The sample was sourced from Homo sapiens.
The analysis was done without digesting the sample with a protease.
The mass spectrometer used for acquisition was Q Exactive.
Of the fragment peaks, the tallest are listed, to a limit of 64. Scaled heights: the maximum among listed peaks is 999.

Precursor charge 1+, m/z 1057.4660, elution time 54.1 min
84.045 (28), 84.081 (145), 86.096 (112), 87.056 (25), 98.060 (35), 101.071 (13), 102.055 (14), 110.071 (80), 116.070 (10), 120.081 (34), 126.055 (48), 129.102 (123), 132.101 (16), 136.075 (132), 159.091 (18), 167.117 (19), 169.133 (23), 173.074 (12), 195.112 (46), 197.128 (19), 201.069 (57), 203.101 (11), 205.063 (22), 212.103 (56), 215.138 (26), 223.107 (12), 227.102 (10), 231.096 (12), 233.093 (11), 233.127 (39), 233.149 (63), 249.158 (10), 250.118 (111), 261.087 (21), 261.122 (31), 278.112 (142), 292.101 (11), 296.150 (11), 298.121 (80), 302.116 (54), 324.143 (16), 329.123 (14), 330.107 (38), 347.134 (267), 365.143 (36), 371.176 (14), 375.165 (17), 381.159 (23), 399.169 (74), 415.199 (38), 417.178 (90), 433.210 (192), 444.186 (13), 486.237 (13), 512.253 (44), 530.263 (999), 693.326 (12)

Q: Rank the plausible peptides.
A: NYSYPPCTL, 0.99

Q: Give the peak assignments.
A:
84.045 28 n/a
84.081 145 n/a
86.096 112 imm L/I
87.056 25 a1
98.060 35 n/a
101.071 13 n/a
102.055 14 n/a
110.071 80 n/a
116.070 10 n/a
120.081 34 n/a
126.055 48 n/a
129.102 123 n/a
132.101 16 y1
136.075 132 imm Y
159.091 18 n/a
167.117 19 internal PP-CO
169.133 23 n/a
173.074 12 internal PC-CO
195.112 46 internal PP
197.128 19 n/a
201.069 57 internal PC
203.101 11 n/a
205.063 22 internal CT
212.103 56 n/a
215.138 26 y2-H2O
223.107 12 n/a
227.102 10 n/a
231.096 12 n/a
233.093 11 n/a
233.127 39 internal YP-CO
233.149 63 y2
249.158 10 n/a
250.118 111 a2
261.087 21 n/a
261.122 31 internal YP
278.112 142 b2
292.101 11 n/a
296.150 11 n/a
298.121 80 internal PPC
302.116 54 internal PCT
324.143 16 n/a
329.123 14 n/a
330.107 38 n/a
347.134 267 n/a
365.143 36 b3
371.176 14 n/a
375.165 17 n/a
381.159 23 n/a
399.169 74 internal PPCT
415.199 38 y4-H2O
417.178 90 n/a
433.210 192 y4
444.186 13 n/a
486.237 13 n/a
512.253 44 y5-H2O
530.263 999 y5
693.326 12 y6

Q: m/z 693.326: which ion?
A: At m/z 693.326 the ion is y6, which denotes the last 6 residues (YPPCTL), charge 1+.

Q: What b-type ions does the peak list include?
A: b2 and b3.